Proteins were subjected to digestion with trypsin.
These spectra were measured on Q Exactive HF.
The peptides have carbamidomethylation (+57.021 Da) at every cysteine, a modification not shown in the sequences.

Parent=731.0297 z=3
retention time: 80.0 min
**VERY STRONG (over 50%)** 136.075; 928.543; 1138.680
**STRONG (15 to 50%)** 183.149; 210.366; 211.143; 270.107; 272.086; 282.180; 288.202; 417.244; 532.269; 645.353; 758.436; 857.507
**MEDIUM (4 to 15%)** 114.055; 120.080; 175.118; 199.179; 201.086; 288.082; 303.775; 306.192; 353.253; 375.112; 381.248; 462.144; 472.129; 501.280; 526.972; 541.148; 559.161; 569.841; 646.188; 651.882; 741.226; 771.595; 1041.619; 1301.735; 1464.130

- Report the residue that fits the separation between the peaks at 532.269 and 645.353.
  Here the gap is 113.084, a match for leucine or isoleucine (L/I) with its residue mass of 113.084.

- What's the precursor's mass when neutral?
  It is 2190.067 Da, since (m/z − 1.00728) × 3 gives that value.

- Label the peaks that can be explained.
  y1+ at 175.118; y2+ at 288.202; y3+ at 417.244; y4+ at 532.269; y5+ at 645.353; y6+ at 758.436; y7+ at 857.507; y8+ at 928.543; y9+ at 1041.619; y10+ at 1138.680; y10++ at 569.841; y11+ at 1301.735; b1+ at 114.055; b2+ at 201.086; b3-H2O+ at 270.107; int. PI-CO at 183.149; int. PI at 211.143; int. PIA at 282.180; int. DGD at 288.082; int. SDGD at 375.112; int. PIAV at 381.248; Y immonium at 136.075

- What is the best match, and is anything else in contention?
  (+42.01)-ASSDGDDSLYPIAVLIDELR (99%)

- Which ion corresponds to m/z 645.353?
  What appears at m/z 645.353 is y5+, namely the last 5 residues (IDELR), charge 1+.

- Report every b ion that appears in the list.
  b1 and b2.

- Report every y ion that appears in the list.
  y1, y2, y3, y4, y5, y6, y7, y8, y9, y10 and y11.